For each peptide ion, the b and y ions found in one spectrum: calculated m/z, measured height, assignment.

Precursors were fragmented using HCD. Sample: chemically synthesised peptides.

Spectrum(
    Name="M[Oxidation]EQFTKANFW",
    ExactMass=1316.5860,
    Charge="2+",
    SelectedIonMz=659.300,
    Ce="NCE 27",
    productMz=[205.097,277.085,352.166,405.144,426.700,466.208,483.721,521.261,537.246,552.212,557.255,653.260,665.341,766.388,781.355,852.392,913.457,966.435,1041.515,1113.503,1170.558],
    abundance=[100.0,72.0,78.0,90.0,5.0,7.0,28.0,2.0,6.0,30.0,26.0,21.0,35.0,66.0,6.0,22.0,92.0,74.0,50.0,48.0,14.0],
    annotation=["y1+","b2+","y2+","b3+","b7++","y3+","b8++","y8++","y4+","b4+","b9++","b5+","y5+","y6+","b6+","b7+","y7+","b8+","y8+","b9+","y9+"]
)

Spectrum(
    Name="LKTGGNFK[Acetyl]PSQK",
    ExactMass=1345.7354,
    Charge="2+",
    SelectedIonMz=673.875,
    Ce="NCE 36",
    productMz=[147.113,242.186,275.171,343.234,362.203,459.256,617.333,718.388,776.430,888.494,890.473,947.495,1004.516,1105.564],
    abundance=[9.0,26.0,6.0,6.0,11.0,100.0,12.0,1.0,6.0,6.0,4.0,6.0,19.0,37.0],
    annotation=["y1+","b2+","y2+","b3+","y3+","y4+","y11++","b7+","y6+","b8+","y7+","y8+","y9+","y10+"]
)

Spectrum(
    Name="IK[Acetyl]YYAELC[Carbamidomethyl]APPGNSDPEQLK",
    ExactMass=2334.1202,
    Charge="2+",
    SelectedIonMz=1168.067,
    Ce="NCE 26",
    productMz=[260.197,284.197,388.255,447.260,610.324,614.351,681.361,729.378,810.403,816.410,923.487,987.474,1083.518,1084.527,1154.555,1181.580,1252.617,1412.647,1525.732,1654.774,1725.811],
    abundance=[2.0,19.0,1.0,16.0,5.0,30.0,5.0,2.0,13.0,4.0,7.0,7.0,5.0,13.0,11.0,100.0,20.0,17.0,8.0,3.0,3.0],
    annotation=["y2+","b2+","y3+","b3+","b4+","y5+","b5+","y6+","b6+","y7+","b7+","y9+","b8+","y10+","b9+","y11+","y12+","y13+","y14+","y15+","y16+"]
)